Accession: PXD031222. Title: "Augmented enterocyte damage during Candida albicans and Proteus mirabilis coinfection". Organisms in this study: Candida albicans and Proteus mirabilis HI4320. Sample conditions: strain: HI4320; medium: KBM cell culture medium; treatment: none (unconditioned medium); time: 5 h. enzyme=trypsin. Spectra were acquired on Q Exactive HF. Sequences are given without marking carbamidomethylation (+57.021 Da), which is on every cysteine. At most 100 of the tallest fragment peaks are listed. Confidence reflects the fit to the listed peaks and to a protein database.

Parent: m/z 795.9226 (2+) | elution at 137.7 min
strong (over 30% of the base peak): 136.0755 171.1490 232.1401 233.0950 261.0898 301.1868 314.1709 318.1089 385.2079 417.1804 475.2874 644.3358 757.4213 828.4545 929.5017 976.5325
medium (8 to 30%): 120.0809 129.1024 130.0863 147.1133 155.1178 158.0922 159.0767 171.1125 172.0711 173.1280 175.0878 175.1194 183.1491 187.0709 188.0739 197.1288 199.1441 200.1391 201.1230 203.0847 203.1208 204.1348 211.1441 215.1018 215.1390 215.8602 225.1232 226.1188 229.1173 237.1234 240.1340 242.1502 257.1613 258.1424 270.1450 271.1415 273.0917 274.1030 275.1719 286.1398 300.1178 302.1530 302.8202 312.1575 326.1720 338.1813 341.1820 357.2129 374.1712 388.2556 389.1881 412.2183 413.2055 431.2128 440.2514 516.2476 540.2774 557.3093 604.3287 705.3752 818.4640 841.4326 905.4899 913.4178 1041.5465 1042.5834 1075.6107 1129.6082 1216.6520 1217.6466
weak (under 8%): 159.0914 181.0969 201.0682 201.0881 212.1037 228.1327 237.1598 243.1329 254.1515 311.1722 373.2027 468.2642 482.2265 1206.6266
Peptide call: VVDAMVASITESLQK
Assignment confidence: 99%
Competing matches: none close
Calculated monoisotopic mass: 1589.8335 Da | Observed mass: 1589.831 Da
Peak assignments: 147.1133 y1, 275.1719 y2, 388.2556 y3, 475.2874 y4, 604.3287 y5, 705.3752 y6, 818.4640 y7, 905.4899 y8, 976.5325 y9, 1075.6107 y10, 1206.6266 y11, 199.1441 b2, 314.1709 b3, 385.2079 b4, 516.2476 b5, 129.1024 y1-H2O, 130.0863 y1-NH3, 257.1613 y2-H2O, 258.1424 y2-NH3, 171.1490 a2, 357.2129 a4, 286.1398 int(VDA), 302.1530 int(AMV), 318.1089 int(DAM), 389.1881 int(MVAS), 417.1804 int(VDAM), 431.2128 int(SITE)
Likely interfering peptide: MELSSLTAISPIDGR (2+, m/z 795.41): 175.1194 y1, 232.1401 y2, 261.0898 b2, 374.1712 b3, 644.3358 y6, 757.4213 y7, 828.4545 y8, 929.5017 y9, 1042.5834 y10, 1216.6520 y12